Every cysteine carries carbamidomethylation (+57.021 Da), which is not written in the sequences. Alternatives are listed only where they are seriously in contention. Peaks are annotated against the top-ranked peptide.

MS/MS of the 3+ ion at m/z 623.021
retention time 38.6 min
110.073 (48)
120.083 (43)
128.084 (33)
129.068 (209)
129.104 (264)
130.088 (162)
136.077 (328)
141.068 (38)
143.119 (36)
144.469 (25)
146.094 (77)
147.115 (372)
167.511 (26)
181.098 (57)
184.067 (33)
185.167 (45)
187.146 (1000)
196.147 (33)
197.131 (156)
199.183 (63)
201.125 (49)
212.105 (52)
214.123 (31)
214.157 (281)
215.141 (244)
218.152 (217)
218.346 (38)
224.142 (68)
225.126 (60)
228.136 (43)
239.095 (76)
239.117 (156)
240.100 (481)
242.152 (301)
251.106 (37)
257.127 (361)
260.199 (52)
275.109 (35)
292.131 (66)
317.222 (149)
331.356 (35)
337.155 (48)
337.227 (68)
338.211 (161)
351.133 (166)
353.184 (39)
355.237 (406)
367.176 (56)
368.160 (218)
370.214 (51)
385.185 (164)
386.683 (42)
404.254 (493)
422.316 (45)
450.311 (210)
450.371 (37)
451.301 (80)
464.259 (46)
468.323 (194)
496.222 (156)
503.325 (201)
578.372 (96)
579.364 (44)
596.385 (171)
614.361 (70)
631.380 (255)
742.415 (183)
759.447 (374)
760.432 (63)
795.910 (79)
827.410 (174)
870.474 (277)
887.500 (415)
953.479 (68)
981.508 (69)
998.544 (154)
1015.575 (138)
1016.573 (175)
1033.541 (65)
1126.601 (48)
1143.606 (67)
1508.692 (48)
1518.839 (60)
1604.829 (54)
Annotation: 147.115 (y1 +K), 260.199 (y2 +L), 317.222 (y3 +G), 404.254 (y4 +S), 503.325 (y5 +V), 631.380 (y6 +Q), 759.447 (y7 +Q), 887.500 (y8 +Q), 1015.575 (y9 +Q), 1143.606 (y10 +Q), 242.152 (b2 +QL), 355.237 (b3 +L), 468.323 (b4 +L), 596.385 (b5 +Q), 129.104 (y1-H2O), 130.088 (y1-NH3), 614.361 (y6-NH3), 742.415 (y7-NH3), 870.474 (y8-NH3), 998.544 (y9-NH3), 1126.601 (y10-NH3), 224.142 (b2-H2O), 225.126 (b2-NH3), 337.227 (b3-H2O), 338.211 (b3-NH3), 450.311 (b4-H2O), 451.301 (b4-NH3), 578.372 (b5-H2O), 579.364 (b5-NH3), 214.157 (a2), 228.136 (internal QV), 257.127 (internal QQ), 370.214 (internal LQQ), 385.185 (internal QQQ), 1016.573 (y9 13C)
Match: QLLLQQQQQQQVSGLK 99%
Modifications: none; Elemental formula: C80H139N25O26; Theoretical neutral mass: 1866.0323 Da; Share of listed intensity explained: 55%; Protein: Forkhead box protein P1 (FOXP1, Q9H334); Location: 67-82; Neutral mass: 1866.041 Da

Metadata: The biological material was derived from Homo sapiens. Digest: trypsin. Fragmented by HCD.